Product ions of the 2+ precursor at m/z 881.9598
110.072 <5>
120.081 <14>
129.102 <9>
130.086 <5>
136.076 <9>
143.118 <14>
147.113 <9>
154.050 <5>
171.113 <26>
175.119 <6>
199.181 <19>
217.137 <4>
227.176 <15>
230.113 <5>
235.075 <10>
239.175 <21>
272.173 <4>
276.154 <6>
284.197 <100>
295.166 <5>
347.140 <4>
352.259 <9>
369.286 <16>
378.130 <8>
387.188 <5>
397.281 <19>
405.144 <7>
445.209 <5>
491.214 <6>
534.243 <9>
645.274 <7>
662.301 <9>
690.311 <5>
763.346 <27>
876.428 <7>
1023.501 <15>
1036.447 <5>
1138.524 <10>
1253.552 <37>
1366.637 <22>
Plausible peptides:
- GLLLLN(+0.98)DFITQEEEK, 99%
Share of listed intensity explained: 80%; Bonds covered: 12 of 14; From protein: Alkylated DNA repair protein alkB homolog 8 (LOC118263392, A0A9R0F4A7); Position in protein: 127-141; Precursor neutral mass: 1761.905 Da
Fragment annotation:
y1	147.113
y2	276.154
y4	534.243
y5	662.301
y6	763.346
y7	876.428
y8	1023.501
y9	1138.524
y10	1253.552
y11	1366.637
b2	171.113
b3	284.197
b4	397.281
y1-18	129.102
y1-17	130.086
y3-18	387.188
y5-17	645.274
a2	143.118
a4	369.286
LL-28 internal	199.181
LL internal	227.176
TQ internal	230.113
N(+0.98)DF internal	378.130
LN(+0.98)DF internal	491.214
imm F	120.081

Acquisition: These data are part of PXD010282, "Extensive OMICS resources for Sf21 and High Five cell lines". Species listed for the study: Spodoptera frugiperda and Trichoplusia ni. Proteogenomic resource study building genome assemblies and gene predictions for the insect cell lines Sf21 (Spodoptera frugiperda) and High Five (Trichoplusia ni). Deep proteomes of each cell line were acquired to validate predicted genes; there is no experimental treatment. Protease used: trypsin. The peak lists were processed by MaxQuant, which moves fragments of known charge to their 1+ m/z.